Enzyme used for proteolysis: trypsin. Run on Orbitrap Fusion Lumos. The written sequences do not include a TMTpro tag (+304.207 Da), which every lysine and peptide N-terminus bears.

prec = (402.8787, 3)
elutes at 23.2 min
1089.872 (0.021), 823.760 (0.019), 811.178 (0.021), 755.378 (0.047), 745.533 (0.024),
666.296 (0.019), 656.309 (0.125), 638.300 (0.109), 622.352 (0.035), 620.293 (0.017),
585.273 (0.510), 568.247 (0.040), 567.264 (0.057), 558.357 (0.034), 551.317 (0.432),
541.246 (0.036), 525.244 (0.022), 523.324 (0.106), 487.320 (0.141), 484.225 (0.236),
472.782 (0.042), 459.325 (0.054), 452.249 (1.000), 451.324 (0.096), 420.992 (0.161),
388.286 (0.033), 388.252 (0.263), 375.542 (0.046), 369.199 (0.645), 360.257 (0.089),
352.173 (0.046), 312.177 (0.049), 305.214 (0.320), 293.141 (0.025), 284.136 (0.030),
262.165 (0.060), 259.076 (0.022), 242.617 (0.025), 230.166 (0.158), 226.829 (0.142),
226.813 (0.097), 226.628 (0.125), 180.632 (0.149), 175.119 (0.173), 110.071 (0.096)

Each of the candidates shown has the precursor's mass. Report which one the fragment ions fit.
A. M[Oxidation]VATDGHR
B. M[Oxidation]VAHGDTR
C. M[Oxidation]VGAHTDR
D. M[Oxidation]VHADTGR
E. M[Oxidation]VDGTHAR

Answer: A
The b and y ions that match come to 12 for A, 8 for B, 5 for C, 5 for D and 5 for E.

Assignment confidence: 99%
Annotation: 110.071 = immonium H; 175.119 = y1; 242.617 = y4++; 284.136 = y5-H2O++; 293.141 = y5++; 305.214 = tag ion; 312.177 = y2; 352.173 = y3-NH3; 369.199 = y3; 452.249 = b1; 484.225 = y4; 487.320 = b2-CH4SO; 523.324 = a2; 551.317 = b2; 558.357 = b3-CH4SO; 567.264 = y5-H2O; 568.247 = y5-NH3; 585.273 = y5; 622.352 = b3; 638.300 = y6-H2O; 656.309 = y6; 755.378 = y7